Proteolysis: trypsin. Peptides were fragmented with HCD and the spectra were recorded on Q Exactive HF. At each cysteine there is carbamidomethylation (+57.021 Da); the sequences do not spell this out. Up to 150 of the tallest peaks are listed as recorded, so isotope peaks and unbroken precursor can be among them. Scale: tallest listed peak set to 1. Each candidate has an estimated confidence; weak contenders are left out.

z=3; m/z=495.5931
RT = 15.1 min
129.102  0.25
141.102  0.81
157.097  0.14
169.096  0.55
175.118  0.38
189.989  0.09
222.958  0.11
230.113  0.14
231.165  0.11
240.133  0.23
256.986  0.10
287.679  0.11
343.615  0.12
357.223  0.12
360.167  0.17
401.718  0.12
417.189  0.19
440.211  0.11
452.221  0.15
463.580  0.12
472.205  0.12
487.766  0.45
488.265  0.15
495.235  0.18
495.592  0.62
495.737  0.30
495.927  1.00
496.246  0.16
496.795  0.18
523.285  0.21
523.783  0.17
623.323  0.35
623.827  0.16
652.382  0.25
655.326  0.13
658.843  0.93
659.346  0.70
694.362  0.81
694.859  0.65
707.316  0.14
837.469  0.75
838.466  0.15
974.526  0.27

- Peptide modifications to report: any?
  No, none to report.

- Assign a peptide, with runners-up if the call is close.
  1) PAAAEAHGQHQLVR (prob. 99%)

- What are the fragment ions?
  a2 141.102
b2 169.096
y1 175.118
b3 240.133
b5 440.211
y8(2+) 487.766
y8(2+) isotope 488.265
p(3+) 495.592
p(3+) isotope 495.927
y9(2+) 523.285
y9(2+) isotope 523.783
y11(2+) 623.323
y11(2+) isotope 623.827
y5 652.382
y12(2+) 658.843
y12(2+) isotope 659.346
y13(2+) 694.362
y13(2+) isotope 694.859
y7 837.469
y7 isotope 838.466
y8 974.526